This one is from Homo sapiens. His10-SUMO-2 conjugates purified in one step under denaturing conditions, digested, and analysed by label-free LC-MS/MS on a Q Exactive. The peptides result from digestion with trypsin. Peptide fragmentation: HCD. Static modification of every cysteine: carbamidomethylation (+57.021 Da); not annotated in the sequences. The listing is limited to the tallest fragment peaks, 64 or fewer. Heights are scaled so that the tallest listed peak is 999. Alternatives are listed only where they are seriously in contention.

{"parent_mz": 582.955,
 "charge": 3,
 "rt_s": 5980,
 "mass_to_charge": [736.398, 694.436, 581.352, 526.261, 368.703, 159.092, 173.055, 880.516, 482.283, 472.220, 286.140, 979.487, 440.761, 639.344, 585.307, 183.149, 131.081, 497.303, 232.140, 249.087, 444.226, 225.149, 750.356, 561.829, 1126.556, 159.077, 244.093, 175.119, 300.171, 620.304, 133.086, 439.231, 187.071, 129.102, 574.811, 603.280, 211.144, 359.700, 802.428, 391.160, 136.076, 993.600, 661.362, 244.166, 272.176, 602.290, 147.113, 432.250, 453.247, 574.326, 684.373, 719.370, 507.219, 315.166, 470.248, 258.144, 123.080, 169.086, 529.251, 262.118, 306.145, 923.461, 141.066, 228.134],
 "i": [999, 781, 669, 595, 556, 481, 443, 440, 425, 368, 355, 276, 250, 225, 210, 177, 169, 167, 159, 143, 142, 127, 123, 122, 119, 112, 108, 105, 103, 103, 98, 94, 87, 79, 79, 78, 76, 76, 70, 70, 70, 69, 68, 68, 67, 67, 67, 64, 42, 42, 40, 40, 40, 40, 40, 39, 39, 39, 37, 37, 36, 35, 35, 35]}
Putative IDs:
  SAFSNLFGGEPLSYTR isolated at M+1 (90%)
Mods: none
Chemical formula: C79H116N20O25
Monoisotopic mass: 1744.8420 Da
Organism: Homo sapiens
Identified fragments: a2 at 131.081 | imm Y at 136.076 | b2-H2O at 141.066 | b2 at 159.077 | y1 at 175.119 | internal GGE at 244.093 | internal FGG at 262.118 | b3 at 306.145 | internal SNL at 315.166 | y6-H2O++ at 359.700 | y6++ at 368.703 | internal FGGE at 391.160 | y3 at 439.231 | b5 at 507.219 | y4 at 526.261 | b6-H2O at 602.290 | b6-NH3 at 603.280 | b6 at 620.304 | y5 at 639.344 | y6-NH3 at 719.370 | y6 at 736.398 | y9 at 979.487 | y10 at 1126.556